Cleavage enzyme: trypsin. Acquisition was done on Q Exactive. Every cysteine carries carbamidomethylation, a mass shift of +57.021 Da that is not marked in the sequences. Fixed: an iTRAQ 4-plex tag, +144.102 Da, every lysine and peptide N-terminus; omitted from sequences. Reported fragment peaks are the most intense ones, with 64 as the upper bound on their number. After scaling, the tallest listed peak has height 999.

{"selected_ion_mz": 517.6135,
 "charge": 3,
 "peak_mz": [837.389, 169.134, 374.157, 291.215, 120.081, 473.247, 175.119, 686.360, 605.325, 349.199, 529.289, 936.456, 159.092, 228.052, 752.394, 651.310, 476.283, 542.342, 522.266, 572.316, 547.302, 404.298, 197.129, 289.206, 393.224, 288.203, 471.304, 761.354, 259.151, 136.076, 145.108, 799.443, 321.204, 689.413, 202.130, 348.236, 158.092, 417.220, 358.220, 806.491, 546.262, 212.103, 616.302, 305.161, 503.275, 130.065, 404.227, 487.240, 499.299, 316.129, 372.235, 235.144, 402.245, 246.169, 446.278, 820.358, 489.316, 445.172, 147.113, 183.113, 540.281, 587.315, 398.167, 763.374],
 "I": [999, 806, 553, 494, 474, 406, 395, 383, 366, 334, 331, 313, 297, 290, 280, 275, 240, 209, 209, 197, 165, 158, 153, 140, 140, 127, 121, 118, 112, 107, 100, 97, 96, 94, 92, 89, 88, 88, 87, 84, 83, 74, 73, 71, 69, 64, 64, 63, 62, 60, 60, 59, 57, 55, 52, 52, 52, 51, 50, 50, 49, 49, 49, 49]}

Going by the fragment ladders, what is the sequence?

The precursor at m/z 517.6135 with charge 3+ has a neutral mass of 1549.819 Da.

y ladder as read from the C-terminus, with water plus a proton (19.018) as the base:
y1 175.119: +156.101 = R
y2 288.203: +113.084 = L/I
y4 476.283: +188.080 = maybe G + M, or S + T; order not shown
y5 605.325: +129.042 = E
y6 752.394: +147.069 = F
From the final y ion to the full peptide (MH+): 798.43 = an unresolved gap

b ions: N-terminus first, starting mass one proton (1.007):
b1 259.151: +258.144 = N with the terminal +144.10
b2 358.220: +99.069 = V
b3 473.247: +115.027 = D
b4 572.316: +99.069 = V
b5 686.360: +114.044 = N
b6 799.443: +113.083 = L/I

Putting the steps together: NVDVNLFE<gap 188.080>LR. This is not a full sequence. L stands for leucine or isoleucine, which have the same mass.

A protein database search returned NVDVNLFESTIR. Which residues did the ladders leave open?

188.080 Da is ST, whose residues add up to 188.080.
Peptide mass: 1549.822 Da (calculated).

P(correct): 99%
Assigned peaks:
120.08  F immonium
145.11  whole tag
158.09  y1-NH3+
175.12  y1+
259.15  b1+
288.20  y2+
358.22  b2+
473.25  b3+
476.28  y4+
572.32  b4+
587.32  y5-H2O+
605.33  y5+
686.36  b5+
752.39  y6+
799.44  b6+